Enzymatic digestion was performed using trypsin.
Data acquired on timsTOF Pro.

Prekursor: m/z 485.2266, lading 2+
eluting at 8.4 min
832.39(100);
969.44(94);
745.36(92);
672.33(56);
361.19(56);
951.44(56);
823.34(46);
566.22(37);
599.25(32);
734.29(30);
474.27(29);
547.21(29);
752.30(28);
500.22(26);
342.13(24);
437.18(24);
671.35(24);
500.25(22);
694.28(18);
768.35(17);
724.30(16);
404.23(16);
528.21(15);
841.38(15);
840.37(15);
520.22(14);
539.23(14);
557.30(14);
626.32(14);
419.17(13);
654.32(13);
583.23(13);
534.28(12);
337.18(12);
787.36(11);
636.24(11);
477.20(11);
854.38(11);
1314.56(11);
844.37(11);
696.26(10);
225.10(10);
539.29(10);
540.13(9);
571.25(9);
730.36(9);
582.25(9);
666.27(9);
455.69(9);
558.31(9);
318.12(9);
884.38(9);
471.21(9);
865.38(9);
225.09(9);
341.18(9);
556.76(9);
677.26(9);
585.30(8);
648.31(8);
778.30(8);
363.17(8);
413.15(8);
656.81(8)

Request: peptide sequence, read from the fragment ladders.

Since the precursor at m/z 485.2266 has charge 2+, its neutral mass is 968.439 Da.

y-ion ladder, read starting at the C-terminus, from H2O plus a proton (19.018):
y ion 404.23: +385.21 = unidentified residues
y ion 648.31: +244.08 = perhaps D + E, or M(+15.99) + P (order unknown)
y ion 745.36: +97.05 = P
y ion 832.39: +87.03 = S
From the last y ion to the intact peptide (MH+): 137.06 = H

b fragments, read from the N-terminus, starting with one proton (1.007):
b2 225.10: +224.09 = perhaps H + S (order unknown)
b4 437.18: +212.08 = perhaps D + P (order unknown)
b5 566.22: +129.04 = E
b6 752.30: +186.08 = W
b7 823.34: +71.04 = A
Last b ion to whole peptide (MH+, less water): 128.10 = K

From b 437.18, y 648.31 and the neutral mass: 115.04 = D

The spectrum is assigned to HSPDEWAK, calculated mass 968.435 Da.

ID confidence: almost certain
Peak labels:
y3 +WAK: 404.23
y5 +DE: 648.31
y6 +P: 745.36
y7 +S: 832.39
b2 +HS: 225.10
b4 +PD: 437.18
b5 +E: 566.22
b6 +W: 752.30
b7 +A: 823.34
b4-H2O: 419.17
b6-H2O: 734.29
parent: 969.44
int. PDE: 342.13
int. PDEW: 528.21